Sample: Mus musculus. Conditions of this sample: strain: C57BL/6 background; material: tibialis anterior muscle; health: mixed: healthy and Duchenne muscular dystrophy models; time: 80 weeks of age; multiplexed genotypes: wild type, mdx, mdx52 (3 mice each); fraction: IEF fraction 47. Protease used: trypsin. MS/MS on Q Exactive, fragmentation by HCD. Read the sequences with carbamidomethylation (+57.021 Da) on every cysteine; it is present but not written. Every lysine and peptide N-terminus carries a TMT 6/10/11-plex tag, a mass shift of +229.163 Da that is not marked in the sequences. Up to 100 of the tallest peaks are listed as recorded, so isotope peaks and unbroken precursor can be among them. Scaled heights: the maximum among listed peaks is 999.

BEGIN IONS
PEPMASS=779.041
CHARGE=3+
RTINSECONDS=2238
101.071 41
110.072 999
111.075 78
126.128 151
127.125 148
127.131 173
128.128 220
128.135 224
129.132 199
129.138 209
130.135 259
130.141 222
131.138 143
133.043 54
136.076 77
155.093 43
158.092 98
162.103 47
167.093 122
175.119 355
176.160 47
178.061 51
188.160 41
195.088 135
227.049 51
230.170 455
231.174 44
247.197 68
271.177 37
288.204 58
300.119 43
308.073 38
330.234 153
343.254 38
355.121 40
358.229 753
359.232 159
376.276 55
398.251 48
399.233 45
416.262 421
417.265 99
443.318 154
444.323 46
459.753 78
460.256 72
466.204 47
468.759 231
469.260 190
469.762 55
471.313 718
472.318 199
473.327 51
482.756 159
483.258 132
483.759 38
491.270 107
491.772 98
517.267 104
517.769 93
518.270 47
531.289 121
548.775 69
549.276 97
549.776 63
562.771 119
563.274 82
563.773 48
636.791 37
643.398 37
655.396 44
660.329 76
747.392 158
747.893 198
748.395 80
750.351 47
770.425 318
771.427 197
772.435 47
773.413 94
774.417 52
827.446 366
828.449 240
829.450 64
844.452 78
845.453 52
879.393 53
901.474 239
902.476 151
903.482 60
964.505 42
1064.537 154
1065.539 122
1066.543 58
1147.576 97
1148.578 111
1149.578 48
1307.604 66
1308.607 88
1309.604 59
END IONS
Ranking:
1) QIPSDGHCM(ox)YGALEDQLR: near certain
PTMs: oxidation on M9; Calculated mass: 2334.0936 Da; Bond coverage: 16 of 17; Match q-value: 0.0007; Source protein: Deubiquitinase OTUD6B (Otud6b, Q8K2H2); Position in protein: 152-169; Organism: Mus musculus; Measured neutral mass: 2334.101 Da; Order not fixed by the main ion series: P3-S4
Peaks accounted for: {"175.119": "y1+", "288.204": "y2+", "416.262": "y3+", "531.289": "y4+", "660.329": "y5+", "773.413": "y6+", "844.452": "y7+", "901.474": "y8+", "1064.537": "y9+", "358.229": "b1+", "471.313": "b2+", "655.396": "b4+", "770.425": "b5+", "827.446": "b6+", "964.505": "b7+", "482.756": "b7++", "562.771": "b8++", "158.092": "y1-NH3+", "271.177": "y2-NH3+", "398.251": "y3-H2O+", "399.233": "y3-NH3+", "1147.576": "y10-CH4SO+", "1307.604": "y11-CH4SO+", "330.234": "a1+", "443.318": "a2+", "167.093": "int(GH-CO)", "195.088": "int(GH)", "300.119": "int(PSD)", "308.073": "int(CM(ox))", "355.121": "int(GHC)", "101.071": "imm. Q", "110.072": "imm. H", "133.043": "imm. C(cam)", "136.076": "imm. Y", "230.170": "intact tag", "126.128": "reporter ion", "127.125": "reporter ion", "127.131": "reporter ion", "128.128": "reporter ion", "128.135": "reporter ion", "129.132": "reporter ion", "129.138": "reporter ion", "130.135": "reporter ion", "130.141": "reporter ion", "131.138": "reporter ion", "111.075": "imm. H iso1", "231.174": "intact tag iso1", "359.232": "b1+ iso1", "417.265": "y3+ iso1", "444.323": "a2+ iso1", "472.318": "b2+ iso1", "483.258": "b7++ iso1", "483.759": "b7++ iso2", "563.274": "b8++ iso1", "563.773": "b8++ iso2", "771.427": "b5+ iso1", "772.435": "b5+ iso2", "774.417": "y6+ iso1", "828.449": "b6+ iso1", "829.450": "b6+ iso2", "845.453": "y7+ iso1", "902.476": "y8+ iso1", "903.482": "y8+ iso2", "1065.539": "y9+ iso1", "1066.543": "y9+ iso2", "1148.578": "y10-CH4SO+ iso1", "1149.578": "y10-CH4SO+ iso2", "1308.607": "y11-CH4SO+ iso1", "1309.604": "y11-CH4SO+ iso2"}